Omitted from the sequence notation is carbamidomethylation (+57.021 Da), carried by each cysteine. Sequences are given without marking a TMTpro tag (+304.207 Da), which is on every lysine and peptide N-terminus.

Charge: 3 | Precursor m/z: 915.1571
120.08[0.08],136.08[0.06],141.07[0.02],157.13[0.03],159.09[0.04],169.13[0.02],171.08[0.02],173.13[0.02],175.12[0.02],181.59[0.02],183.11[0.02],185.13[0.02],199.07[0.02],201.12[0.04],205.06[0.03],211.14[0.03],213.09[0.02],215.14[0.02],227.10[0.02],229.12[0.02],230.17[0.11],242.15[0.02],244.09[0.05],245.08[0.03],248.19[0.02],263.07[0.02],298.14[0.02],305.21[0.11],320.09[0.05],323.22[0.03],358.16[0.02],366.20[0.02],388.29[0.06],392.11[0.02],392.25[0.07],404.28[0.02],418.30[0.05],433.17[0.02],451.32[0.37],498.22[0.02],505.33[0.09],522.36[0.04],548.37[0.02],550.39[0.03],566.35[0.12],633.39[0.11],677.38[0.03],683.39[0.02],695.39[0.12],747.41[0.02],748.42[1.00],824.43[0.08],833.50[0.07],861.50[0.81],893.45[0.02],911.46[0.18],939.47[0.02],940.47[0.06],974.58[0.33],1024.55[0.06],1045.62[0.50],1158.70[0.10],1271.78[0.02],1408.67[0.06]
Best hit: SLQDIIAILGM[Oxidation]DELSEEDK (confidence 0.99)
Modifications: oxidation on M11 | Molecular formula: C106[13C]14H201N23[15N]4O42S | Calculated monoisotopic mass: 2742.4494 Da | Explained intensity: 83% | Cleavages seen: 15 of 18 | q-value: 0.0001
Interpreted peaks:
  157.13 int IA-CO
  173.13 int LS-CO
  183.11 int LS-H2O
  185.13 int IA
  201.12 int LS
  205.06 int GM[Oxidation]
  229.12 int DI
  242.15 int LQ
  244.09 int QD
  245.08 int DE
  263.07 int M[Oxidation]D
  305.21 tag ion
  320.09 int GM[Oxidation]D
  358.16 int DEL
  392.11 int M[Oxidation]DE
  392.25 b1
  433.17 int LGM[Oxidation]D
  451.32 y1
  505.33 b2
  566.35 y2
  633.39 b3
  677.38 y3-H2O
  695.39 y3
  748.42 b4
  824.43 y4
  833.50 a5
  861.50 b5
  893.45 y5-H2O
  911.46 y5
  974.58 b6
  1024.55 y6
  1045.62 b7
  1158.70 b8
  1271.78 b9
  1408.67 y10-CH4SO

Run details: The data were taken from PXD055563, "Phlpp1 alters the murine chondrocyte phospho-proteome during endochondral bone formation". Source organism: Mus musculus. Proteins were digested with trypsin. Which instrument? Orbitrap Fusion Lumos.